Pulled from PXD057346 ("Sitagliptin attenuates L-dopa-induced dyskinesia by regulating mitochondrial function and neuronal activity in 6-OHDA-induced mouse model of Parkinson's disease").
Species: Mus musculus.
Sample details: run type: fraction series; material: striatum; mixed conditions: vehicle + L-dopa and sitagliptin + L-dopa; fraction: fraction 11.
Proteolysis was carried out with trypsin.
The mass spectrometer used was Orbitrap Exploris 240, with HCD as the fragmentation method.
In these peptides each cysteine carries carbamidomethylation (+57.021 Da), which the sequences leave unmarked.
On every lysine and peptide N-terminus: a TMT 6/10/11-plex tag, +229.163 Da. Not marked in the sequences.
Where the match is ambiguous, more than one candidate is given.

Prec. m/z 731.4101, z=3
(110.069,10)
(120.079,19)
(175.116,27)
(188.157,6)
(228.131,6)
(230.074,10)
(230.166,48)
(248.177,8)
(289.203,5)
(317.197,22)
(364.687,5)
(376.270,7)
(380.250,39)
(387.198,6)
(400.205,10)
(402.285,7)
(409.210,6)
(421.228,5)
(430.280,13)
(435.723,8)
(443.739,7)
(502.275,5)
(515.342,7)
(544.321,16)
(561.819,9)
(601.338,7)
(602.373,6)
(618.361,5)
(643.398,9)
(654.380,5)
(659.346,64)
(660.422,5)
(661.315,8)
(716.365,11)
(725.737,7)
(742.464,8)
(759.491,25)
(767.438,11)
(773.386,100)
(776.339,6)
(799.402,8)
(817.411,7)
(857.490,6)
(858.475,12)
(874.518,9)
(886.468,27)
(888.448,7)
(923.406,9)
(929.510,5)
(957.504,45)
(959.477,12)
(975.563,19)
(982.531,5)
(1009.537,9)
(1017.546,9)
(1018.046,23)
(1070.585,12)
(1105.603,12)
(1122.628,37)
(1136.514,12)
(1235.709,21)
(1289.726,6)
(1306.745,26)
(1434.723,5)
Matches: {"SINDNIAIFTDVQKR": 0.99}
Modifications: only the fixed ones
Molecular formula: C91[13C]8H164N24[15N]2O29
Calculated monoisotopic mass: 2191.2367 Da
Share of listed intensity explained: 75%
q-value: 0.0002
Protein match: Cytoskeleton-associated protein 4 (Ckap4, Q8BMK4)
Protein positions: 226-240
Measured neutral mass: 2191.208 Da
Annotated peaks:
(110.069,10) = n/a
(120.079,19) = Imm-F
(175.116,27) = y1
(188.157,6) = n/a
(228.131,6) = int IN
(230.074,10) = int ND
(230.166,48) = cleaved tag
(248.177,8) = n/a
(289.203,5) = a1
(317.197,22) = b1
(364.687,5) = n/a
(376.270,7) = n/a
(380.250,39) = y4^2+
(387.198,6) = n/a
(400.205,10) = n/a
(402.285,7) = a2
(409.210,6) = n/a
(421.228,5) = n/a
(430.280,13) = b2
(435.723,8) = n/a
(443.739,7) = n/a
(502.275,5) = n/a
(515.342,7) = y2-NH3
(544.321,16) = b3
(561.819,9) = y7^2+
(601.338,7) = n/a
(602.373,6) = n/a
(618.361,5) = y8^2+
(643.398,9) = y3-NH3
(654.380,5) = n/a
(659.346,64) = b4
(660.422,5) = y3
(661.315,8) = n/a
(716.365,11) = n/a
(725.737,7) = p-NH3^3+
(742.464,8) = y4-NH3
(759.491,25) = y4
(767.438,11) = y11^2+
(773.386,100) = b5
(776.339,6) = n/a
(799.402,8) = n/a
(817.411,7) = n/a
(857.490,6) = y5-NH3
(858.475,12) = a6
(874.518,9) = y5
(886.468,27) = b6
(888.448,7) = n/a
(923.406,9) = n/a
(929.510,5) = y14-H2O^2+
(957.504,45) = b7
(959.477,12) = n/a
(975.563,19) = y6
(982.531,5) = n/a
(1009.537,9) = n/a
(1017.546,9) = n/a
(1018.046,23) = n/a
(1070.585,12) = b8
(1105.603,12) = y7-NH3
(1122.628,37) = y7
(1136.514,12) = n/a
(1235.709,21) = y8
(1289.726,6) = y9-NH3
(1306.745,26) = y9
(1434.723,5) = n/a
Likely co-fragmented peptide: GTGGVDTAAVGGVFDVSNADR [z=3] - b4 (502.275), b5 (601.338), y6 (661.315), b6 (716.365), y7 (776.339), b7 (817.411), b8 (888.448), y8 (923.406), b9 (959.477), y11 (1136.514)